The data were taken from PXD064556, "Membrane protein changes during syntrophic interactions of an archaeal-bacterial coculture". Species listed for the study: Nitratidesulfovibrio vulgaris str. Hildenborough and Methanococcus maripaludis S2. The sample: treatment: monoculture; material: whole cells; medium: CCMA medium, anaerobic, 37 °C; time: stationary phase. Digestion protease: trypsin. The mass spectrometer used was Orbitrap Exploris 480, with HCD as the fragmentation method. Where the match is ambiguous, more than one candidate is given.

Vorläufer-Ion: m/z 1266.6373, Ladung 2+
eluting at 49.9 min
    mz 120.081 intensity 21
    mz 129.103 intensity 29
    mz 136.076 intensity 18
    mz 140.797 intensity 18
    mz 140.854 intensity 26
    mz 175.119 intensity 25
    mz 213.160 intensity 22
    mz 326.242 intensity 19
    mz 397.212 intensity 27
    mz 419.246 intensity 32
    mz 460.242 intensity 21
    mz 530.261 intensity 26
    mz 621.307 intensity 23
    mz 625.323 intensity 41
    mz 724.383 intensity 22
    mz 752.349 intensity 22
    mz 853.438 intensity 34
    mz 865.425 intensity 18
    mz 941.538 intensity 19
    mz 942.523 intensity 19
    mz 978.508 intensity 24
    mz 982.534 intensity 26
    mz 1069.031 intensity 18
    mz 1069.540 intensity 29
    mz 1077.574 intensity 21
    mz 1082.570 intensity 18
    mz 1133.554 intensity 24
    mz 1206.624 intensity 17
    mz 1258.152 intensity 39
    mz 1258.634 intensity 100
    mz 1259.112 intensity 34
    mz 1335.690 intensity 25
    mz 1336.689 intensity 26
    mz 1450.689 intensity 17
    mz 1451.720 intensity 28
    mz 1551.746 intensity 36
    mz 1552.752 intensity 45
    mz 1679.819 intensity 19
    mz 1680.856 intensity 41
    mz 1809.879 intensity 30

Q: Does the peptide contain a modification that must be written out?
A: Negative.

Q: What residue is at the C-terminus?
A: R (arginine).

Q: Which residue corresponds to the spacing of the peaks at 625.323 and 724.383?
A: The observed gap, 99.060, agrees with the residue mass of valine (V), 99.068.

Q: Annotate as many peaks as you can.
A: y13 isotope (1552.75) | b6 (625.32) | y13 (1551.75) | b8 (853.44) | y3 (419.25) | b4 (397.21) | y11 isotope (1336.69) | y11 (1335.69) | y1 (175.12) | y8 (978.51) | y5 (621.31) | y6 (752.35) | b7 (724.38) | y9 (1077.57) | y14 (1679.82) | internal VLL (326.24) | b10 (1082.57) | y7 (865.43) | y12 (1450.69) | y10 (1206.62)

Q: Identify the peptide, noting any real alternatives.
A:
1. GPLEVEVEKTDEEVLLMSDLMR [high]

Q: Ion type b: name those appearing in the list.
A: b4, b6, b7, b8 and b10.